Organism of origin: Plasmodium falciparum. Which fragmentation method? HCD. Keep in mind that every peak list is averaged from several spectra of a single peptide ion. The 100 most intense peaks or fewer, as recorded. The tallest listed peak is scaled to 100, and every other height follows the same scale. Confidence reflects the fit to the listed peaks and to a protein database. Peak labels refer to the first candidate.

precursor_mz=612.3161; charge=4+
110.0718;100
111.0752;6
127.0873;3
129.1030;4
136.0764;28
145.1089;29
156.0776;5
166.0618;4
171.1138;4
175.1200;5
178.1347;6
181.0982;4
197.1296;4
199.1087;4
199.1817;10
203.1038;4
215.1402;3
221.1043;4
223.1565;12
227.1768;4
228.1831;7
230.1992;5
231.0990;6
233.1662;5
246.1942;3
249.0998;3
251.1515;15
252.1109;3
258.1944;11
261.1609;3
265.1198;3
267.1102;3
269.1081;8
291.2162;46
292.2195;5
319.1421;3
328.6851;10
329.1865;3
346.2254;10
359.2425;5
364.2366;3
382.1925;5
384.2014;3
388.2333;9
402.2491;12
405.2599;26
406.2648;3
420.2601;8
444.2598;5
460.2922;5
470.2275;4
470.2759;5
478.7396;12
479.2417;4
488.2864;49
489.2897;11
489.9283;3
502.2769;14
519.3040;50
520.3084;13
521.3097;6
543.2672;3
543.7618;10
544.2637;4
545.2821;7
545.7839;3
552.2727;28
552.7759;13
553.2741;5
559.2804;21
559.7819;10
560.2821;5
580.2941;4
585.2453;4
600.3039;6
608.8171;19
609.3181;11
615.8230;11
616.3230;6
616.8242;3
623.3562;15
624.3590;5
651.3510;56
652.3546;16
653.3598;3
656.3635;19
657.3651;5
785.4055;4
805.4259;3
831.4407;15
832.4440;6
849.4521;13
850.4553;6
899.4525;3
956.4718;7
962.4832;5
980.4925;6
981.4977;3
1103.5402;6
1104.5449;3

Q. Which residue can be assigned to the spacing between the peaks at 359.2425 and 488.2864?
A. Measured gap 129.0439 versus residue mass 129.0426: a match to glutamate (E).

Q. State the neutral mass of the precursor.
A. In daltons, 2445.235, from (m/z − 1.00728) × 4.

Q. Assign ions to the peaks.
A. 291.2162 = y1 +K(itraq4) | 405.2599 = y2 +N | 519.3040 = y3 +N | 656.3635 = y4 +H | 328.6851 = y4++ | 785.4055 = y5 +E | 899.4525 = y6 +N | 956.4718 = y7 +G | 478.7396 = y7++ | 1103.5402 = y8 +F | 552.2727 = y8++ | 608.8171 = y9++ +I | 258.1944 = b1 +(itraq4)-I | 359.2425 = b2 +T | 488.2864 = b3 +E | 651.3510 = b4 +Y | 849.4521 = b6 +PT | 980.4925 = b7 +M | 559.2804 = b8++ +H | 615.8230 = b9++ +L | 388.2333 = y2-NH3 | 502.2769 = y3-NH3 | 384.2014 = y5-H2O++ | 470.2275 = y7-NH3++ | 543.2672 = y8-H2O++ | 543.7618 = y8-NH3++ | 600.3039 = y9-NH3++ | 470.2759 = b3-H2O | 962.4832 = b7-H2O | 230.1992 = a1 | 460.2922 = a3 | 623.3562 = a4 | 171.1138 = int(PT-CO) | 181.0982 = int(PT-H2O) | 199.1087 = int(PT) | 199.1817 = int(LI-CO) | 203.1038 = int(TE-CO) | 223.1565 = int(HL-CO) | 227.1768 = int(LI) | 231.0990 = int(TE) | 233.1662 = int(IF-CO) | 249.0998 = int(EH-H2O) | 251.1515 = int(HL) | 252.1109 = int(HN) | 261.1609 = int(IF) | 267.1102 = int(EH) | 269.1081 = int(MH) | 319.1421 = int(FGN) | 364.2366 = int(HLI) | 382.1925 = int(MHL) | 580.2941 = int(PTMHL) | 110.0718 = imm H | 136.0764 = imm Y | 145.1089 = intact tag | 111.0752 = imm H 13C | 292.2195 = y1 13C | 329.1865 = y4++ 13C | 406.2648 = y2 13C | 479.2417 = y7++ 13C | 489.2897 = b3 13C | 520.3084 = y3 13C | 521.3097 = y3 13C2 | 544.2637 = y8-NH3++ 13C | 552.7759 = y8++ 13C | 553.2741 = y8++ 13C2 | 559.7819 = b8++ 13C | 560.2821 = b8++ 13C2 | 609.3181 = y9++ 13C | 616.3230 = b9++ 13C | 616.8242 = b9++ 13C2 | 624.3590 = a4 13C | 652.3546 = b4 13C | 653.3598 = b4 13C2 | 657.3651 = y4 13C | 850.4553 = b6 13C | 981.4977 = b7 13C | 1104.5449 = y8 13C

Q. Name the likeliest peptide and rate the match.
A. (itraq4)-ITEYPTMHLIFGNEHNNK(itraq4)
Probability: 99%

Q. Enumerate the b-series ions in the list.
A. b1, b2, b3, b4, b6, b7, b8 and b9.

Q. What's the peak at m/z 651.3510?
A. m/z 651.3510 is assigned as b4, that is, the first 4 residues (ITEY), charge 1+.

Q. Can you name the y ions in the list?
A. y1, y2, y3, y4, y5, y6, y7, y8 and y9.